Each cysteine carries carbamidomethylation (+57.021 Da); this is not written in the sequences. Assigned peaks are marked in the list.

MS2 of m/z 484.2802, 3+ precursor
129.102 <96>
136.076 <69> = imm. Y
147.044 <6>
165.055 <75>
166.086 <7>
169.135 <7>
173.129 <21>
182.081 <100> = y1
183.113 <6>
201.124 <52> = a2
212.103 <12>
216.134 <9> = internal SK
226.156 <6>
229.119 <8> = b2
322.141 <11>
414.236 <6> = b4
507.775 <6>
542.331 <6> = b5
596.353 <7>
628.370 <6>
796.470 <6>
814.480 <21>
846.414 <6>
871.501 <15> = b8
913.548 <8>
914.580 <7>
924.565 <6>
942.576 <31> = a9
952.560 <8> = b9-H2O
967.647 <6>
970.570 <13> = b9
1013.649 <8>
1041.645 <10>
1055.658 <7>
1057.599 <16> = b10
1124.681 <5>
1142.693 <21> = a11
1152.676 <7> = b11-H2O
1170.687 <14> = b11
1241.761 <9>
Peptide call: DLKGKNSKVSLVY, 99%
PTMs: none | Molecular formula: C65H111N17O20 | Theoretical neutral mass: 1449.8191 Da | Mass error: -0.2 ppm | Share of listed intensity explained: 51% | Cleavages seen: 8 of 12 | Source protein: ATP synthase subunit beta, mitochondrial (atp-2, P46561) | Location: 266-278

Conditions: Sample organism: Caenorhabditis elegans. Conditions of this sample: strain: syp-4::ha(ie29); gfp::cosa-1(meIs8); genotype: HA-tagged SYP-4, GFP-tagged COSA-1; material: meiotic nuclei from germline; time: young adult (48 hours after L1); medium: peptone-enriched nematode growth medium with E. coli OP50; treatment: bait: anti-HA antibody (SYP-4::HA); extract: anti-HA immunoprecipitation, in-gel digestion. The enzyme used for digestion was chymotrypsin.